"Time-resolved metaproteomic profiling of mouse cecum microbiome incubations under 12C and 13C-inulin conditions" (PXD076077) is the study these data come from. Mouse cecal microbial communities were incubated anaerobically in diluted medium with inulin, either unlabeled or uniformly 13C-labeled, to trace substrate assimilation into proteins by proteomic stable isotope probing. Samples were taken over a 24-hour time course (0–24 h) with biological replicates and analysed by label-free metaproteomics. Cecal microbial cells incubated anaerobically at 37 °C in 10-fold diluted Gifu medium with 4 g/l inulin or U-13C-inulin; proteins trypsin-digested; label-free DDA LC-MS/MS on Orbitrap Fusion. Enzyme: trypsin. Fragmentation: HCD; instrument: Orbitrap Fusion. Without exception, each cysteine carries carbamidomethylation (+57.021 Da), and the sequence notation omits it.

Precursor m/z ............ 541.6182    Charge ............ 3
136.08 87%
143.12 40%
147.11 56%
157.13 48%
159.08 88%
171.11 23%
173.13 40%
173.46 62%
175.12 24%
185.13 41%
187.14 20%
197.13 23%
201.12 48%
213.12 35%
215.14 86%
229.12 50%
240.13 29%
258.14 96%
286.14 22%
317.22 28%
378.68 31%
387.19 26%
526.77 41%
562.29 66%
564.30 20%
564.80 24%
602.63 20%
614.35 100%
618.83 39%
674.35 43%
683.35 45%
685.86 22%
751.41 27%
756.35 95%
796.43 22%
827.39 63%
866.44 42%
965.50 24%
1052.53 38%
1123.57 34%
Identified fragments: 147.11 y1 +K | 317.22 y3 +GL | 614.35 y6 +PAE | 751.41 y7 +H | 866.44 y8 +D | 965.50 y9 +V | 1052.53 y10 +S | 526.77 y10++ | 1123.57 y11 +A | 562.29 y11++ | 618.83 y12++ +I | 683.35 y13++ +E | 159.08 b2 +TG | 258.14 b3 +V | 387.19 b4 +E | 674.35 y13-H2O++ | 240.13 b3-H2O | 143.12 internal-GL-CO | 157.13 internal-IA-CO | 171.11 internal-GL | 185.13 internal-IA | 201.12 internal-VE-CO | 229.12 internal-VE | 286.14 internal-GVE
Suggested sequence: TGVEIASVDHPAEGLK
P(correct): 0.99
Other possibilities: -
Formula: C70H115N19O25
Precursor error: +1.0 ppm
Matched intensity: 62%
Precursor neutral mass: 1621.833 Da